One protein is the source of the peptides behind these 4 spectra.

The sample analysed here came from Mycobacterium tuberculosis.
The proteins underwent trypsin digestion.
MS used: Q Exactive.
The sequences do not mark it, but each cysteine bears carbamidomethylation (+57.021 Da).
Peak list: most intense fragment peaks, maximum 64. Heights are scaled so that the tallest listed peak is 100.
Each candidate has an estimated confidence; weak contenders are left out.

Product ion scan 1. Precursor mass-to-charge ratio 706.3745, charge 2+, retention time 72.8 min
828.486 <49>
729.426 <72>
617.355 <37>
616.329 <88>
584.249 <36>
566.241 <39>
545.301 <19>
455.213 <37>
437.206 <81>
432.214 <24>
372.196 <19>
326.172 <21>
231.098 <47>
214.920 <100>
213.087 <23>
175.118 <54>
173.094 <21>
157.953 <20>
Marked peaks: 175.118 is y1; 432.214 is y3; 545.301 is y4; 616.329 is y5; 729.426 is y6; 828.486 is y7; 455.213 is b4; 584.249 is b5; 437.206 is b4-H2O; 566.241 is b5-H2O; 213.087 is a2; 326.172 is a3; 231.098 is internal TE
Best hit: [Gln->pyro-Glu]-QEITEVIALQER - 99%

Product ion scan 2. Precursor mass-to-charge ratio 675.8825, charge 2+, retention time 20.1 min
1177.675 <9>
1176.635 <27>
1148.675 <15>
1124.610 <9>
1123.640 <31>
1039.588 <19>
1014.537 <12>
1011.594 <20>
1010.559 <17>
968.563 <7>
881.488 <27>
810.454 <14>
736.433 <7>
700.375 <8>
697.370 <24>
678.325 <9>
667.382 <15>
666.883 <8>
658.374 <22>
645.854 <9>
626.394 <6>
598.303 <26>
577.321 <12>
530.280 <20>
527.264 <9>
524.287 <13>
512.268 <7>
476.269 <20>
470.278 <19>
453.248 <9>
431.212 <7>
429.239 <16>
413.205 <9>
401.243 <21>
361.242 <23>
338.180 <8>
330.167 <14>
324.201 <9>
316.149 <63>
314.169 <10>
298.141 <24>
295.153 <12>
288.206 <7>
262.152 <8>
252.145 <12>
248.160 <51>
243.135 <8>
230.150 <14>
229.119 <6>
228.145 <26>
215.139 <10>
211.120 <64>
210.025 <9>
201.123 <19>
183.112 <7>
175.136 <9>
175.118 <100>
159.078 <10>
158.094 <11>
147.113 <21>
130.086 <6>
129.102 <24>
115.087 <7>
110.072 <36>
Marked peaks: 175.118 is y1; 527.264 is y5; 598.303 is y6; 697.370 is y7; 810.454 is y8; 881.488 is y9; 1123.640 is y11; 228.145 is b2; 470.278 is b4; 968.563 is b10; 1039.588 is b11; 1176.635 is b12; 158.094 is y1-NH3; 295.153 is y2-NH3; 211.120 is b2-NH3; 324.201 is b3-NH3; 453.248 is b4-NH3; 524.287 is b5-NH3; 736.433 is b7-NH3; 476.269 is b10-NH3++; 1011.594 is a11; 666.883 is precursor-H2O++; 667.382 is precursor-NH3++; 215.139 is internal IE-CO; 243.135 is internal IE; 314.169 is internal IEA; 110.072 is H immonium
Best hit: ARIEAIVASGAHR - 99%

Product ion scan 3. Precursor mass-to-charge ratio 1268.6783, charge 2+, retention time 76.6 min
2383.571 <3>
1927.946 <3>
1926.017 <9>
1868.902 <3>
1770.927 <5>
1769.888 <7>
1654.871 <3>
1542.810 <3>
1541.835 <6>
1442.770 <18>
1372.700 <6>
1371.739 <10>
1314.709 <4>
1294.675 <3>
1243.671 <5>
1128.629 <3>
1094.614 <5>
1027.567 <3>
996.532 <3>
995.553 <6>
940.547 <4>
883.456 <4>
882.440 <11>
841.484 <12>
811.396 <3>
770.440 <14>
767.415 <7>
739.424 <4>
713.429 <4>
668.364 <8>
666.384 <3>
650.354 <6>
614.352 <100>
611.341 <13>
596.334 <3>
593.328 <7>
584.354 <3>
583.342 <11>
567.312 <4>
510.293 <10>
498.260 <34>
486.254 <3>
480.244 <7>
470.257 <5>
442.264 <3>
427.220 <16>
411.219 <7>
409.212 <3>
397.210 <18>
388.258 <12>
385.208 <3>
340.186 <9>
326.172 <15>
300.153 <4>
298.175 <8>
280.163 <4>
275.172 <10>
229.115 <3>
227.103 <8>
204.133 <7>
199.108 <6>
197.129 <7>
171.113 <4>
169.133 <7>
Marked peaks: 204.133 is y2; 275.172 is y3; 388.258 is y4; 614.352 is y6; 713.429 is y7; 770.440 is y8; 841.484 is y9; 940.547 is y10; 1027.567 is y11; 1128.629 is y12; 1243.671 is y13; 1314.709 is y14; 1442.770 is y16; 1541.835 is y17; 1654.871 is y18; 1926.017 is y21; 199.108 is b2; 298.175 is b3; 427.220 is b4; 498.260 is b5; 611.341 is b6; 668.364 is b7; 767.415 is b8; 882.440 is b9; 995.553 is b10; 1094.614 is b11; 596.334 is y6-H2O; 280.163 is b3-H2O; 409.212 is b4-H2O; 480.244 is b5-H2O; 593.328 is b6-H2O; 650.354 is b7-H2O; 171.113 is a2; 583.342 is a6; 169.133 is internal PV-CO; 197.129 is internal PV; 227.103 is internal PE; 326.172 is internal PVE; 340.186 is internal PEL; 385.208 is internal IGVD; 397.210 is internal PVEA; 510.293 is internal PVEAI; 567.312 is internal PVEAIG
Best hit: TPVEAIGVDLVAGADTSVAGVPELAGK - 99%

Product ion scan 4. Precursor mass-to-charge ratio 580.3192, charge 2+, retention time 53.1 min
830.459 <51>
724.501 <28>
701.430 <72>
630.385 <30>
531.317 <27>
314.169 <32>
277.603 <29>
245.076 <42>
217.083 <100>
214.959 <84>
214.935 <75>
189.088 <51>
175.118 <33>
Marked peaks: 175.118 is y1; 531.317 is y5; 630.385 is y6; 701.430 is y7; 830.459 is y8; 217.083 is b2; 189.088 is a2; 314.169 is internal LEA
Best hit: SELEAVAATLR - 99%

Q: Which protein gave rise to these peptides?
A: 5-methyltetrahydropteroyltriglutamate--homocysteine methyltransferase (metE, P9WK07).

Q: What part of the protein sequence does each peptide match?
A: SELEAVAATLR (41-51), TPVEAIGVDLVAGADTSVAGVPELAGK (261-287), ARIEAIVASGAHR (401-413), QEITEVIALQER (469-480).

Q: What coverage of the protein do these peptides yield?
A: 63/759 residues (8%).